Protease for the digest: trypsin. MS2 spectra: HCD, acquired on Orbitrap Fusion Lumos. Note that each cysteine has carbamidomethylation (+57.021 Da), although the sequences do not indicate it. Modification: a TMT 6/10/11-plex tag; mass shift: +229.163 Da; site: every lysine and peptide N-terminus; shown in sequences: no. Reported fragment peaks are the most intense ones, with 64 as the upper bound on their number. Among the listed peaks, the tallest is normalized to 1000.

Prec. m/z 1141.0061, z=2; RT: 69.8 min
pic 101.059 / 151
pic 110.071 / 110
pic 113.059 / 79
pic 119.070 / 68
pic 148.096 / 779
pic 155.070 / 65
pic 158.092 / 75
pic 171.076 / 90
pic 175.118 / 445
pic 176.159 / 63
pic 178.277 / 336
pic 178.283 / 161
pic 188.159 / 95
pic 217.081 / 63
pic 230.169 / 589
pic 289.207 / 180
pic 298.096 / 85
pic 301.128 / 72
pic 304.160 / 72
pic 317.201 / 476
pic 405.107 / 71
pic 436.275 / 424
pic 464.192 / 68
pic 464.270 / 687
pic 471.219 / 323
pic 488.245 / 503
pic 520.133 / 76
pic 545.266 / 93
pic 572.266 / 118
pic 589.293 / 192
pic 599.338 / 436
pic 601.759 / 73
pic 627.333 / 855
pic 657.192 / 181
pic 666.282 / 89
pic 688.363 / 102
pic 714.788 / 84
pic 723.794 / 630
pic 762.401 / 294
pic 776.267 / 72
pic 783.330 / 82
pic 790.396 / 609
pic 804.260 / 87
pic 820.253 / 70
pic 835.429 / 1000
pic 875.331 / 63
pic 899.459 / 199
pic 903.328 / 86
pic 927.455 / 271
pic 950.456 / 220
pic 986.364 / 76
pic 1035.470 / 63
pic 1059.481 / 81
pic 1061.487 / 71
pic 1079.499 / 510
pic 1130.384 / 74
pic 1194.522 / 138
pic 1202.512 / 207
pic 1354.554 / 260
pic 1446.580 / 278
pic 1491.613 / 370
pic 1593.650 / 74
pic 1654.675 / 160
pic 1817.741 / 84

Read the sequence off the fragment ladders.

The 2+ precursor at m/z 1141.0061 corresponds to a neutral mass of 2279.998 Da.

With water plus a proton (19.018) as the starting point, the y ladder from the C-terminus reads:
y1 175.118: +156.100 = R
y2 304.160: +129.042 = E
y4 488.245: +184.085 = possibly P + S (order not shown)
y5 589.293: +101.048 = T
y6 688.363: +99.070 = V
y7 835.429: +147.066 = F
y8 950.456: +115.027 = D
y9 1079.499: +129.043 = E
y10 1194.522: +115.023 = D
y11 1354.554: +160.032 = C(+57.02)
y12 1491.613: +137.059 = H
y13 1654.675: +163.062 = Y
y14 1817.741: +163.066 = Y
The last y ion falls 463.26 short of MH+, which corresponds to possibly A + Y, or F + S, or H + P, after taking off the terminal +229.16 (order not shown)

b ladder, read from the N-terminal end, beginning with a proton (1.007):
b1 317.201: +316.194 = S with the terminal +229.16
b2 464.270: +147.069 = F
b3 627.333: +163.063 = Y
b4 790.396: +163.063 = Y
b5 927.455: +137.059 = H
b7 1202.512: +275.057 = possibly C(+57.02) + D (order not shown)
b9 1446.580: +244.068 = possibly D + E (order not shown)
b10 1593.650: +147.070 = F

From these steps alone: SFYYHCDEDFVT(184.085 Da)ER.

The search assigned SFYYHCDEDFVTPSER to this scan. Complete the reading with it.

PS weighs 184.085, for the gap of 184.085.
Whole peptide: calculated 2280.000 Da, measured 2279.998.

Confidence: 0.99
Ions assigned: {"110.07": "imm. H", "158.09": "y1-17", "175.12": "y1", "217.08": "int. SE", "230.17": "cleaved tag", "289.21": "a1", "298.10": "int. HC", "301.13": "int. YH", "304.16": "y2", "317.20": "b1", "405.11": "int. CDE", "436.28": "a2", "464.19": "int. YYH", "464.27": "b2", "471.22": "y4-17", "488.25": "y4", "520.13": "int. CDED", "572.27": "y5-17", "589.29": "y5", "599.34": "a3", "627.33": "b3", "666.28": "b8^2", "688.36": "y6", "714.79": "b9-18^2", "723.79": "b9^2", "762.40": "a4", "790.40": "b4", "835.43": "y7", "899.46": "a5", "927.46": "b5", "950.46": "y8", "1061.49": "y9-18", "1079.50": "y9", "1194.52": "y10", "1202.51": "b7", "1354.55": "y11", "1446.58": "b9", "1491.61": "y12", "1593.65": "b10", "1654.68": "y13", "1817.74": "y14"}